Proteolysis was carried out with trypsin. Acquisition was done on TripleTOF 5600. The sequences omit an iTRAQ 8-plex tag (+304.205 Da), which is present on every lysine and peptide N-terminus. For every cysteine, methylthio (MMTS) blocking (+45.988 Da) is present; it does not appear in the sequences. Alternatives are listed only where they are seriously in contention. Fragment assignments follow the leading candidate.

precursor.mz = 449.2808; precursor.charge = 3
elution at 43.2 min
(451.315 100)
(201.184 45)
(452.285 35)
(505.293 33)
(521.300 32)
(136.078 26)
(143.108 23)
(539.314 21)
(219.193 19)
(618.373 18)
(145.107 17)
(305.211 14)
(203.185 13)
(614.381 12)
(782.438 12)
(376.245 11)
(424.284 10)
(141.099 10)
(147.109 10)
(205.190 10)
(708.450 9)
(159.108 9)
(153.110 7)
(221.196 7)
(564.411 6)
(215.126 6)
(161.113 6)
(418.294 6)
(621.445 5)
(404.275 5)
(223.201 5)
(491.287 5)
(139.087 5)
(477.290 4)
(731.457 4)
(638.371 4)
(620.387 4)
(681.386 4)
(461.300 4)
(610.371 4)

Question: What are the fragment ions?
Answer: y1 +K = 451.315, y2 +L = 564.411, y4 +SG = 708.450, b1 +F = 452.285, b2 +S = 539.314, b3 +V = 638.371, b5 +SG = 782.438, b2-H2O = 521.300, a1 = 424.284, intact tag = 305.211

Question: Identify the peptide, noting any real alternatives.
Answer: FSVSGLK 0.98

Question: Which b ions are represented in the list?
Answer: b1, b2, b3 and b5.